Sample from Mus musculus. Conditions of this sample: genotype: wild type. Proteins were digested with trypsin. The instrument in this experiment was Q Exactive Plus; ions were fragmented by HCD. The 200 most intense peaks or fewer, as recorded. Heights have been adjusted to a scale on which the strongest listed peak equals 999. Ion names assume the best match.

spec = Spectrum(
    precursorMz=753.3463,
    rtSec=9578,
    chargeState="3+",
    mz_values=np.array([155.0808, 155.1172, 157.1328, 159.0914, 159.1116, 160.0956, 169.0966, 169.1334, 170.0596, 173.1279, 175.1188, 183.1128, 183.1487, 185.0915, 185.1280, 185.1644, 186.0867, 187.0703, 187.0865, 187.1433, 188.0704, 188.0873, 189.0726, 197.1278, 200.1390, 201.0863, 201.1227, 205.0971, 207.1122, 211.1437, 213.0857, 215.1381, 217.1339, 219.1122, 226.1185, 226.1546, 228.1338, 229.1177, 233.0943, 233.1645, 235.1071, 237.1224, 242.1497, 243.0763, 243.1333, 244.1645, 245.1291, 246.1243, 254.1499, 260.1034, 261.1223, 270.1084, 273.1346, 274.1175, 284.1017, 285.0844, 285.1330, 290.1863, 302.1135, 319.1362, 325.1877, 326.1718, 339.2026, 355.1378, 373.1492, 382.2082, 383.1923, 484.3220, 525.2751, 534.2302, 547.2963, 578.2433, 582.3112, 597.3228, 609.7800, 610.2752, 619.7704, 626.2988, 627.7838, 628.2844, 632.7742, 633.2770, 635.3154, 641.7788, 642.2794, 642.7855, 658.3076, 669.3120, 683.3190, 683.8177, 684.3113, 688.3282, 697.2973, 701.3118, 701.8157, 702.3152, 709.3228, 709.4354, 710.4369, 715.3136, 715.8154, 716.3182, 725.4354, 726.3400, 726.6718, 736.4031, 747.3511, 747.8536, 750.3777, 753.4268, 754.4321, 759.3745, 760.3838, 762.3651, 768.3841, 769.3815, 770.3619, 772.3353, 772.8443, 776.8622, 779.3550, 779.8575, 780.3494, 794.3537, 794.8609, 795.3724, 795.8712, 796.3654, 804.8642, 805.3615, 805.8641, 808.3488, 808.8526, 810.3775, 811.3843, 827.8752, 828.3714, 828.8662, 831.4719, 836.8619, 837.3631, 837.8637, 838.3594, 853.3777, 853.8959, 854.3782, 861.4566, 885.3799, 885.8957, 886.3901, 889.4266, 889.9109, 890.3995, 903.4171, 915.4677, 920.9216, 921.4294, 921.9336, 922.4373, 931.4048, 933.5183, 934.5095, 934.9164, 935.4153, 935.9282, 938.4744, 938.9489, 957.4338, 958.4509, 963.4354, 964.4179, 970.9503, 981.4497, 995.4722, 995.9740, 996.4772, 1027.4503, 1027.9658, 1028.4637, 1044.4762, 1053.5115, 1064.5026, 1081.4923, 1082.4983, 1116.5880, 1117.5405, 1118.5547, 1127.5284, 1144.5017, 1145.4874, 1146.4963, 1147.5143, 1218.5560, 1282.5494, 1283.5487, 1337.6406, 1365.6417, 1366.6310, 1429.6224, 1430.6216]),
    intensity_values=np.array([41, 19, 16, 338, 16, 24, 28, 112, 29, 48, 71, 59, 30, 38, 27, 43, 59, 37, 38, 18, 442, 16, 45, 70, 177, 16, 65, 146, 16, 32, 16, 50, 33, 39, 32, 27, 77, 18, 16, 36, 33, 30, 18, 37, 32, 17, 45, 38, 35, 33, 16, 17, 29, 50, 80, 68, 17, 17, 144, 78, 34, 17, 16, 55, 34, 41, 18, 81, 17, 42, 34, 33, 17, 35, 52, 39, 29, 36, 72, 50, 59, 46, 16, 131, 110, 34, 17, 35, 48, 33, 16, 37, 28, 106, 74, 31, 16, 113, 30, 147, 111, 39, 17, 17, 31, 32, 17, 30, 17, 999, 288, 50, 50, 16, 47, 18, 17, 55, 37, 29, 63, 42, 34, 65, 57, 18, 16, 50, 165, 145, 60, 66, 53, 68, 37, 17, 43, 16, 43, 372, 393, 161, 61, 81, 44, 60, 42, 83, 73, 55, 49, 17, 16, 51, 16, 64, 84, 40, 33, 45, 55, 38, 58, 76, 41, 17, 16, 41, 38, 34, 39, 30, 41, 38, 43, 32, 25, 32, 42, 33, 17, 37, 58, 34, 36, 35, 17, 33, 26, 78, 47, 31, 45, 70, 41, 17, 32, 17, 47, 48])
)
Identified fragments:
159.0914: imm. W
160.0956: imm. W isotope
187.0865: y1-H2O
205.0971: y1
235.1071: a2
254.1499: int GPV
302.1135: y2-NH3
319.1362: y2
325.1877: int GPVA
373.1492: y3-NH3
382.2082: int PVAN
534.2302: b4
626.2988: y6-NH3
632.7742: b10-H2O(2+)
633.2770: b10-H2O(2+) isotope
641.7788: b10(2+)
642.2794: b10(2+) isotope
642.7855: b10(2+) 2nd isotope
697.2973: b5
715.3136: b11(2+)
715.8154: b11(2+) isotope
716.3182: b11(2+) 2nd isotope
808.3488: b12(2+)
808.8526: b12(2+) isotope
810.3775: b6
811.3843: b6 isotope
836.8619: b13(2+)
837.3631: b13(2+) isotope
837.8637: b13(2+) 2nd isotope
838.3594: b13(2+) 3rd isotope
853.8959: y14-H2O(2+)
885.3799: b14(2+)
934.9164: b15(2+)
935.4153: b15(2+) isotope
1027.4503: b17(2+)
1081.4923: b9-CH4SO
1082.4983: b9-CH4SO isotope
1145.4874: b9
1146.4963: b9 isotope
1218.5560: b10-CH4SO
1282.5494: b10
1283.5487: b10 isotope
1429.6224: b11
1430.6216: y12-H2O
Call: DFRDYLM[Oxidation]STHFWGPVANW (99%)
Calculated mass: 2257.0051 Da
Mass error: +5.3 ppm
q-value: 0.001
From protein: Mitochondrial pyruvate carrier 1 (Mpc1, P63030)
Residues: 17-34
Species: Mus musculus
Precursor neutral mass: 2257.017 Da
Residues the ladder does not order: D1-D4, M7-T9